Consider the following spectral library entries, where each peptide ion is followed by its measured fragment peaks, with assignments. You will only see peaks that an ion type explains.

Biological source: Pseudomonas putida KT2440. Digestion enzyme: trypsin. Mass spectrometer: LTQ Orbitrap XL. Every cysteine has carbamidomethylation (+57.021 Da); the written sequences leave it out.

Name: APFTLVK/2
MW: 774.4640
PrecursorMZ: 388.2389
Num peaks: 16
70.066 89 immonium P
72.081 49 immonium V
84.081 15 immonium K-NH3
86.097 37 immonium L/I
120.081 18 immonium F
129.102 33 y1-H2O
130.086 11 y1-NH3
141.102 32 a2
147.113 30 y1
169.097 11 b2
246.181 9 y2
352.720 100 y6(2+)
459.258 5 int. PFTL
460.312 11 y4
607.379 32 y5
704.439 5 y6
Estimated probability: 0.99